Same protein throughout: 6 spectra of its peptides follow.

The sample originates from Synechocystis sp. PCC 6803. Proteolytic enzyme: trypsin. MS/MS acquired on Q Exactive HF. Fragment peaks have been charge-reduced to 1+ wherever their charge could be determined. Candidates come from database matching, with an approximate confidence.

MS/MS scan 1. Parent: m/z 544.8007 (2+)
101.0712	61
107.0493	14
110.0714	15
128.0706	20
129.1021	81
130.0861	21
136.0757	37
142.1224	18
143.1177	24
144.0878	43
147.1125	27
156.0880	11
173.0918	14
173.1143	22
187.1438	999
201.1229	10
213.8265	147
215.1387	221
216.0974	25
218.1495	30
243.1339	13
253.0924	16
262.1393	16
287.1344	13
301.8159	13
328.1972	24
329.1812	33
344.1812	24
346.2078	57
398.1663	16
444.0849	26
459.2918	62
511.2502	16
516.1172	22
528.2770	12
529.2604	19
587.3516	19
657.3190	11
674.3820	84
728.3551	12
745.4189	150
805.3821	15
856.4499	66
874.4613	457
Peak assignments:
| m/z | ion |
|---|---|
| 147.1125 | y1 |
| 218.1495 | y2 |
| 346.2078 | y3 |
| 459.2918 | y4 |
| 587.3516 | y5 |
| 674.3820 | y6 |
| 745.4189 | y7 |
| 874.4613 | y8 |
| 215.1387 | b2 |
| 344.1812 | b3 |
| 129.1021 | y1-H2O |
| 130.0861 | y1-NH3 |
| 201.1229 | y2-NH3 |
| 328.1972 | y3-H2O |
| 329.1812 | y3-NH3 |
| 856.4499 | y8-H2O |
| 187.1438 | a2 |
| 216.0974 | SQ internal |
| 243.1339 | IE internal |
| 287.1344 | ASQ internal |
| 101.0712 | imm(Q) |
Possible identities:
* TIEASQLQAK, 99%

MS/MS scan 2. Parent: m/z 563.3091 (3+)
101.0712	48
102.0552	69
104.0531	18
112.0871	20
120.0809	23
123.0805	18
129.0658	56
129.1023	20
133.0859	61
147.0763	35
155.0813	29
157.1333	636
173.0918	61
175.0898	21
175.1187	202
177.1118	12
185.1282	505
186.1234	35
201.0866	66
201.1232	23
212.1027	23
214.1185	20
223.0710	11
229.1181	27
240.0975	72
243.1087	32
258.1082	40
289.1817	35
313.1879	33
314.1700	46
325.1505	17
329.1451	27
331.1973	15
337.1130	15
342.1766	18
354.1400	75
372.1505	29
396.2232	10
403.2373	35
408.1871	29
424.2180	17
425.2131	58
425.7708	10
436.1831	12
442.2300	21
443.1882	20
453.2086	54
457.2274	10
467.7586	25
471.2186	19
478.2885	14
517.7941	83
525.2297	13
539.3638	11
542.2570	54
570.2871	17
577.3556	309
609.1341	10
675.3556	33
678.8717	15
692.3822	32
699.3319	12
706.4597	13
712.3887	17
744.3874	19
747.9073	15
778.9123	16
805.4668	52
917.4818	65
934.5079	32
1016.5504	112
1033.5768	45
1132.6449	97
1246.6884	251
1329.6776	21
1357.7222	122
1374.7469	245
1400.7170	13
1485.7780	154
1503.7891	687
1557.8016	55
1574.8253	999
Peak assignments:
| m/z | ion |
|---|---|
| 175.1187 | y1 |
| 478.2885 | y3 |
| 577.3556 | y4 |
| 289.1817 | y4(2+) |
| 692.3822 | y5 |
| 805.4668 | y6 |
| 403.2373 | y6(2+) |
| 934.5079 | y7 |
| 467.7586 | y7(2+) |
| 1033.5768 | y8 |
| 1132.6449 | y9 |
| 1246.6884 | y10 |
| 1374.7469 | y11 |
| 1503.7891 | y12 |
| 1574.8253 | y13 |
| 185.1282 | b2 |
| 314.1700 | b3 |
| 442.2300 | b4 |
| 675.3556 | y5-NH3 |
| 917.4818 | y7-NH3 |
| 1016.5504 | y8-NH3 |
| 678.8717 | y11-H2O(2+) |
| 1485.7780 | y12-H2O |
| 1557.8016 | y13-NH3 |
| 778.9123 | y13-H2O(2+) |
| 424.2180 | b4-H2O |
| 157.1333 | a2 |
| 173.0918 | AE-CO internal |
| 186.1234 | NV-CO internal |
| 201.0866 | AE internal |
| 201.1232 | VE-CO internal |
| 214.1185 | NV internal |
| 229.1181 | VE internal |
| 240.0975 | EQ-H2O internal |
| 243.1087 | QN internal |
| 258.1082 | EQ internal |
| 313.1879 | NVV internal |
| 329.1451 | AEQ internal |
| 342.1766 | QNV internal |
| 354.1400 | EQN-H2O internal |
| 372.1505 | EQN internal |
| 443.1882 | AEQN internal |
| 457.2274 | VEID internal |
| 471.2186 | EQNV internal |
| 101.0712 | imm(Q) |
| 102.0552 | imm(E) |
| 112.0871 | imm(R-NH3) |
| 120.0809 | imm(F) |
Possible identities:
* IAEQNVVEIDVFRR, 99%

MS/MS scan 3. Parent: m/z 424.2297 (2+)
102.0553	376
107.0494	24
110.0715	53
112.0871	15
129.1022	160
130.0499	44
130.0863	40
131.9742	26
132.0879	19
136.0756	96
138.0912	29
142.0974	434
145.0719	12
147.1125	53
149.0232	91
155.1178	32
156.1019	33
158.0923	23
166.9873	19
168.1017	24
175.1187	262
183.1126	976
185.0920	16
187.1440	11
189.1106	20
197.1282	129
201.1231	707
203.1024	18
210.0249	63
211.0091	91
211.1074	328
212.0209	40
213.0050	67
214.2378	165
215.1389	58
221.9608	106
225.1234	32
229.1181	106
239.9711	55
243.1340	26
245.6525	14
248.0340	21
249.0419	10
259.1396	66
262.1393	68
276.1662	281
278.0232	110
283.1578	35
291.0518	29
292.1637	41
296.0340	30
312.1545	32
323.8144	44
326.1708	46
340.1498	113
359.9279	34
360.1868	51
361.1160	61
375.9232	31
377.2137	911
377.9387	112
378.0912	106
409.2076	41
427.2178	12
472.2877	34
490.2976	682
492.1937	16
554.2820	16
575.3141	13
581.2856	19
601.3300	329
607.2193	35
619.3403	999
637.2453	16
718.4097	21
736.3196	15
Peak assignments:
| m/z | ion |
|---|---|
| 175.1187 | y1 |
| 276.1662 | y2 |
| 377.2137 | y3 |
| 490.2976 | y4 |
| 245.6525 | y4(2+) |
| 619.3403 | y5 |
| 718.4097 | y6 |
| 229.1181 | b2 |
| 158.0923 | y1-NH3 |
| 259.1396 | y2-NH3 |
| 360.1868 | y3-NH3 |
| 472.2877 | y4-H2O |
| 601.3300 | y5-H2O |
| 211.1074 | b2-H2O |
| 340.1498 | b3-H2O |
| 554.2820 | b5-H2O |
| 102.0553 | a1 |
| 201.1231 | a2 |
| 185.0920 | TT-H2O internal |
| 187.1440 | LT-CO internal |
| 197.1282 | LT-H2O internal |
| 203.1024 | TT internal |
| 215.1389 | LT internal |
| 225.1234 | EL-H2O internal |
| 243.1340 | EL internal |
| 112.0871 | imm(R-NH3) |
Possible identities:
* EVELTTR, 99%

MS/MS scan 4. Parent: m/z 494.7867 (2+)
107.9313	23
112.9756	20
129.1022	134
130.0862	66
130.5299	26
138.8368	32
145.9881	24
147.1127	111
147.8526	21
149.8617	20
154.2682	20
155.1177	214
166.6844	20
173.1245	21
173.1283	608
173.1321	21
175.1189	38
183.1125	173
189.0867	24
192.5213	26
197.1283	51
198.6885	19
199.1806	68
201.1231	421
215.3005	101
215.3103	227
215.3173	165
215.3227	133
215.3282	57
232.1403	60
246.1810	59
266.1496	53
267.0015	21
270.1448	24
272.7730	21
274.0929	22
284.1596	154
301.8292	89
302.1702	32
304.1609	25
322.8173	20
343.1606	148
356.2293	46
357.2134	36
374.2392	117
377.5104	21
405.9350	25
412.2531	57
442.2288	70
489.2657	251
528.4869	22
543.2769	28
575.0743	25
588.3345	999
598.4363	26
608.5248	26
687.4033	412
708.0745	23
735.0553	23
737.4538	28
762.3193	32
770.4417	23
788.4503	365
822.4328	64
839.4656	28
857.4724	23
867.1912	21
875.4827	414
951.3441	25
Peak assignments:
| m/z | ion |
|---|---|
| 147.1127 | y1 |
| 246.1810 | y2 |
| 374.2392 | y3 |
| 489.2657 | y4 |
| 588.3345 | y5 |
| 687.4033 | y6 |
| 788.4503 | y7 |
| 875.4827 | y8 |
| 201.1231 | b2 |
| 302.1702 | b3 |
| 129.1022 | y1-H2O |
| 130.0862 | y1-NH3 |
| 356.2293 | y3-H2O |
| 357.2134 | y3-NH3 |
| 770.4417 | y7-H2O |
| 857.4724 | y8-H2O |
| 183.1125 | b2-H2O |
| 284.1596 | b3-H2O |
| 173.1283 | a2 |
| 189.0867 | ST internal |
| 343.1606 | VDQ internal |
| 442.2288 | VVDQ internal |
Possible identities:
* LSTVVDQVK, 99%

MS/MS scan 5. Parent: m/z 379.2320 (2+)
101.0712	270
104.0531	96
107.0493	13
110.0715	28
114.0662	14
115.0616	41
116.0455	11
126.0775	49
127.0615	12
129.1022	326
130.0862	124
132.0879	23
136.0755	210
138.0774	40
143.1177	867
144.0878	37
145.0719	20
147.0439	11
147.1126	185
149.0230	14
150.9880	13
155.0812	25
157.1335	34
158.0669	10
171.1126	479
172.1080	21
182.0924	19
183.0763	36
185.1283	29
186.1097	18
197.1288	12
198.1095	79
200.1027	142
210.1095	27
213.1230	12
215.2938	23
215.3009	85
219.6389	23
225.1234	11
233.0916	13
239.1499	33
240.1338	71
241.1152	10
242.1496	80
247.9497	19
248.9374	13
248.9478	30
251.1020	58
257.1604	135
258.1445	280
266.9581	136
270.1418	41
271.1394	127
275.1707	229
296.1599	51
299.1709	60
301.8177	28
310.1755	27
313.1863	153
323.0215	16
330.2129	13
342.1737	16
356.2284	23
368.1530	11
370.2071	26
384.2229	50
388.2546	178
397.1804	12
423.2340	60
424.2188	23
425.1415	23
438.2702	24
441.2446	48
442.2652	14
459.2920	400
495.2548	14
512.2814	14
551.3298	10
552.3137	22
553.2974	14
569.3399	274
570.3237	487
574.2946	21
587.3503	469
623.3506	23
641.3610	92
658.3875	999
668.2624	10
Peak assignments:
| m/z | ion |
|---|---|
| 147.1126 | y1 |
| 275.1707 | y2 |
| 388.2546 | y3 |
| 459.2920 | y4 |
| 587.3503 | y5 |
| 658.3875 | y6 |
| 171.1126 | b2 |
| 299.1709 | b3 |
| 370.2071 | b4 |
| 129.1022 | y1-H2O |
| 130.0862 | y1-NH3 |
| 257.1604 | y2-H2O |
| 258.1445 | y2-NH3 |
| 442.2652 | y4-NH3 |
| 570.3237 | y5-NH3 |
| 641.3610 | y6-NH3 |
| 143.1177 | a2 |
| 157.1335 | AL-CO internal |
| 172.1080 | AQ-CO internal |
| 185.1283 | AL internal |
| 200.1027 | AQ internal |
| 242.1496 | LQ internal |
| 271.1394 | AQA internal |
| 313.1863 | QAL internal |
| 384.2229 | AQAL internal |
| 441.2446 | QALQ internal |
| 101.0712 | imm(Q) |
Possible identities:
* VAQALQK, 99%

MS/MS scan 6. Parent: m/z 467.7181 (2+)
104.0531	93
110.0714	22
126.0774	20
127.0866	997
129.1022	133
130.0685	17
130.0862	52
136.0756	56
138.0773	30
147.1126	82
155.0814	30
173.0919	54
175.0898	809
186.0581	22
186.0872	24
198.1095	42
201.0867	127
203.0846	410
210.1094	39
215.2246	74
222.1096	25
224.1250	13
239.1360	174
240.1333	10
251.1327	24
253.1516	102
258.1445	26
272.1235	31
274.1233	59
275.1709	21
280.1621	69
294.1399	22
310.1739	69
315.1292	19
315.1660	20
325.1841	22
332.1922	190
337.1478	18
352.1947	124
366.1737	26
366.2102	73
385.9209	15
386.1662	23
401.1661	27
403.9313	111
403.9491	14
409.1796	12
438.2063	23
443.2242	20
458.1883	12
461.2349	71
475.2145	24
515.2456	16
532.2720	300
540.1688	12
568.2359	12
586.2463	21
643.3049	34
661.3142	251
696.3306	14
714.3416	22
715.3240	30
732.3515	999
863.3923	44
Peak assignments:
| m/z | ion |
|---|---|
| 147.1126 | y1 |
| 275.1709 | y2 |
| 332.1922 | y3 |
| 461.2349 | y4 |
| 532.2720 | y5 |
| 661.3142 | y6 |
| 732.3515 | y7 |
| 863.3923 | y8 |
| 203.0846 | b2 |
| 274.1233 | b3 |
| 129.1022 | y1-H2O |
| 130.0862 | y1-NH3 |
| 258.1445 | y2-NH3 |
| 315.1660 | y3-NH3 |
| 443.2242 | y4-H2O |
| 515.2456 | y5-NH3 |
| 643.3049 | y6-H2O |
| 714.3416 | y7-H2O |
| 715.3240 | y7-NH3 |
| 175.0898 | a2 |
| 173.0919 | AE-CO internal |
| 186.0872 | GQ internal |
| 201.0867 | AE internal |
| 272.1235 | AEA internal |
| 315.1292 | EGQ internal |
| 386.1662 | AEGQ internal |
| 401.1661 | AEAE internal |
| 104.0531 | imm(M) |
Possible identities:
* AMAEAEGQK, 99%

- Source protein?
  Flotillin family inner membrane protein sll1021 (sll1021, P72929).

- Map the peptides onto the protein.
  EVELTTR (276-282), VAQALQK (389-395), TIEASQLQAK (408-417), IAEQNVVEIDVFRR (488-501), AMAEAEGQK (530-538), LSTVVDQVK (628-636).

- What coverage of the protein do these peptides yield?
  Sequence coverage is 8% (56 of 673 residues).